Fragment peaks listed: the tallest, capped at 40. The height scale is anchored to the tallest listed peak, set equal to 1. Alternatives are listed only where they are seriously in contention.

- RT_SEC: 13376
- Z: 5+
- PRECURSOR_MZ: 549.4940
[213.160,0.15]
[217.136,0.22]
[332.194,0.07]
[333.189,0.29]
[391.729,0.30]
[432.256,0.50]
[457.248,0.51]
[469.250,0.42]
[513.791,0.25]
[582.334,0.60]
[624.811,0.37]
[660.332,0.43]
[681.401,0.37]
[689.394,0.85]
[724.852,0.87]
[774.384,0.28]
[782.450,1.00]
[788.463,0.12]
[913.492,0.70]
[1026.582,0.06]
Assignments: 332.194 = y4, 469.250 = y5 +H, 582.334 = y6 +L, 681.401 = y7 +V, 782.450 = y8 +T, 391.729 = y8 2+, 913.492 = y9 +M, 457.248 = y9 2+, 1026.582 = y10 +I, 513.791 = y10 2+, 213.160 = internal VI
Best match: GIPVDVHKEEGVSAAEVIMTVLHAGGK [90%]
PTMs: none
Share of listed intensity explained: 53%
Backbone bonds with an ion: 7 of 26
Protein: DNA gyrase subunit B (gyrB, P13364)
Position in protein: 79-105
Organism: Pseudomonas putida
Precursor neutral mass: 2742.434 Da

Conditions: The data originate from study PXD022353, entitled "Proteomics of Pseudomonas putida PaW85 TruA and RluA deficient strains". Sample source (organism): Pseudomonas putida KT2440. Sample details: strain: PaW85 (KT2440 isogenic); material: whole cells; genotype: wild type; medium: M9 glucose + casamino acids; time: mid-log phase. Digestion of the proteins employed trypsin. Instrument | LTQ Orbitrap XL.